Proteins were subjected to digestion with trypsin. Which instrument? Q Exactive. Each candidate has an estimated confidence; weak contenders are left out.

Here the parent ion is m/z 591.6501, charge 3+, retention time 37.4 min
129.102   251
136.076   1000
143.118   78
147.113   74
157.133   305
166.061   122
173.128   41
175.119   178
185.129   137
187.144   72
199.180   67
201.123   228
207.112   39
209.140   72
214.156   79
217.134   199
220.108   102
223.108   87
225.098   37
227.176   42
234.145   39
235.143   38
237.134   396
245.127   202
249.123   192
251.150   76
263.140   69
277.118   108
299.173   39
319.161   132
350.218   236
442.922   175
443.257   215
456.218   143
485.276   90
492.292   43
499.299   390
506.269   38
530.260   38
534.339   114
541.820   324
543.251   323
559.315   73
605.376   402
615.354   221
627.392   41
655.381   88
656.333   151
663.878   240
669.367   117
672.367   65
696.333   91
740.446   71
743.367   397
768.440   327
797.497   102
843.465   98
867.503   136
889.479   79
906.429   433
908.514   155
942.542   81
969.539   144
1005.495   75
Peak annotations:
129.102,y1-18
136.076,immonium Y
147.113,y1
157.133,LA-28 internal
173.128,SL-28 internal
185.129,LA internal
199.180,LL-28 internal
201.123,SL internal
209.140,a2
225.098,SH internal
227.176,LL internal
235.143,YV-28 internal
237.134,b2
251.150,HL internal
263.140,YV internal
319.161,y3
350.218,b3
456.218,y4
534.339,b5
543.251,y5
605.376,b6
656.333,y6
740.446,a7
743.367,y7
768.440,b7
867.503,b8
906.429,y8
1005.495,y9
Peptide: VHLLAAYVYSLSHGDK, probability 0.99
Theoretical neutral mass: 1771.9257 Da | Mass error: +1.6 ppm | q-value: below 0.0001